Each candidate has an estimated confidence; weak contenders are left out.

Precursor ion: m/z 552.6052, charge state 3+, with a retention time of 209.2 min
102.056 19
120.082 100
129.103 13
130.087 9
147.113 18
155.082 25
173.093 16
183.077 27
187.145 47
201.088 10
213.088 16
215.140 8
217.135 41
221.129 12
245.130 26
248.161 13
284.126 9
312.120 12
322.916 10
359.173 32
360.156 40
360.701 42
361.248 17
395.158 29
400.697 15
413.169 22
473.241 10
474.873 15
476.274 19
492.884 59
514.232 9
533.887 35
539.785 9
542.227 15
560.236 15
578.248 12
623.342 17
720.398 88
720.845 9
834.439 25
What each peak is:
y1 +K 147.113
y2 +T 248.161
y3 +L 361.248
y4 +D 476.274
y5 +F 623.342
y6 +P 720.398
y6 2+ 360.701
y7 +N 834.439
y9 2+ +PF 539.785
b2 +Q(deam)A 201.088
b5 +ETF 578.248
y1-H2O 129.103
y1-NH3 130.087
b2-H2O 183.077
b3-H2O 312.120
b4-H2O 413.169
b5-H2O 560.236
a1 102.056
a2 173.093
int(LT-CO) 187.145
int(LT) 215.140
int(FP-CO) 217.135
int(FP) 245.130
int(PFN) 359.173
int(PFD) 360.156
int(PFDL) 473.241
immonium F 120.082
Putative peptide: Q(deam)AETFPFNPFDLTK, 0.99
Elemental formula: C78H110N16O24; Monoisotopic mass: 1654.7879 Da; Matched intensity: 73%; Protein's organism: Homo sapiens; Observed mass: 1654.794 Da; Residues whose order the peaks leave open: Q1-A2, E3-F5, P6-F7

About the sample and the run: Sample source (organism): Homo sapiens. Sample conditions: material: colorectal tissue, microdissected cells (FFPE); clinical group: adenoma. MS/MS fragmentation: HCD.